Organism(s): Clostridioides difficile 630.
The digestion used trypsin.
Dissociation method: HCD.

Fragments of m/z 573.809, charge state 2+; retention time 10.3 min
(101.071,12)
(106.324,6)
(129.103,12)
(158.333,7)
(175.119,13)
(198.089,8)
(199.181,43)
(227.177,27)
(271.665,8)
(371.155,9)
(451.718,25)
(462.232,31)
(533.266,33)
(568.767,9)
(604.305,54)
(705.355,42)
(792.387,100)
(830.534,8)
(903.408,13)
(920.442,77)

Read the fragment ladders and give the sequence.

Precursor m/z 573.809 at 2+ works out to 1145.603 Da neutral mass.

y ladder from the C-terminus, baseline water + proton = 19.018:
y1 175.119: +156.101 = R
y ion 462.232: +287.113 = maybe T + W; order not shown
y ion 533.266: +71.034 = A
y ion 604.305: +71.039 = A
y ion 705.355: +101.050 = T
y ion 792.387: +87.032 = S
y ion 920.442: +128.055 = Q
Spacing between the final y ion and MH+: 226.17 = tentatively L/I + L/I

Result: <226.17>QSTAA<287.113>R, incomplete where a mass is shown.

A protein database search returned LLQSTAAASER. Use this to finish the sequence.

LL weighs 226.168, for the gap of 226.17.
ASE weighs 287.112, for the gap of 287.113.
The peptide's calculated mass is 1145.604 Da.

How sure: high
Marked peaks: y1 175.119, y4 462.232, y5 533.266, y6 604.305, y7 705.355, y8 792.387, y9 920.442, b2 227.177, y9-H2O^2+ 451.718, a2 199.181, imm Q 101.071